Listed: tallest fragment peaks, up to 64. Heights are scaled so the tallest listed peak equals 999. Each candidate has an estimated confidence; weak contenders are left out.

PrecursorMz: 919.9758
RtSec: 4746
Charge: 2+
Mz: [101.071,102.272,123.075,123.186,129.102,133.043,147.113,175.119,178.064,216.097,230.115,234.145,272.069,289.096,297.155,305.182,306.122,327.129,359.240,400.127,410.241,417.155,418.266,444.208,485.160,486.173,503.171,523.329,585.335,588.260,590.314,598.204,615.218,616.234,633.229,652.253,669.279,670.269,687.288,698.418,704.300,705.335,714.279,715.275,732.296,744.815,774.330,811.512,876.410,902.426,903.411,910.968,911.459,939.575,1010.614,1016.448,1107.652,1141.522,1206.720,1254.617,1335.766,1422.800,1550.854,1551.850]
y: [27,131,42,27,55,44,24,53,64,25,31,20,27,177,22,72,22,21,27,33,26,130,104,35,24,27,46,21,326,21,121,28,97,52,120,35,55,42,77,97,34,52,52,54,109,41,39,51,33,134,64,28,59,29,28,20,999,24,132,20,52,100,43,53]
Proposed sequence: C(cam)QQSEVPAQIIPEAIR
Match probability: 99%
Runners-up: none close
Modified residues: carbamidomethylation on C1
Elemental formula: C78H131N23O26S
Calculated monoisotopic mass: 1837.9356 Da
Matched intensity: 65%
Bond coverage: 10 of 15
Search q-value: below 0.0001
Measured neutral mass: 1837.937 Da
Interpreted peaks: {"y10": 1107.652, "y5": 585.335, "b2": 289.096, "y11": 1206.720, "b3": 417.155, "b5": 633.229, "b6": 732.296, "y13": 1422.800, "b5-H2O": 615.218, "y6": 698.418, "precursor-NH3(2+)": 911.459, "b6-NH3": 715.275, "y1": 175.119, "y14 isotope": 1551.850, "y12": 1335.766, "y7": 811.512, "a1": 133.043, "y14": 1550.854, "internal QSEV": 444.208, "a6": 704.300, "b3-NH3": 400.127, "precursor-H2O(2+)": 910.968, "b2-NH3": 272.069, "imm(Q)": 101.071, "b4-H2O": 486.173, "y3": 359.240, "internal PAQI": 410.241, "internal QS": 216.097, "b10": 1141.522, "internal PAQ": 297.155, "b11": 1254.617}

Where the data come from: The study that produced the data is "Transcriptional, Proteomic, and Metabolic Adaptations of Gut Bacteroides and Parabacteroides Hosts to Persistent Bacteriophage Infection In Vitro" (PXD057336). Cleavage enzyme: trypsin. Recorded with HCD fragmentation (instrument: Orbitrap Exploris 480).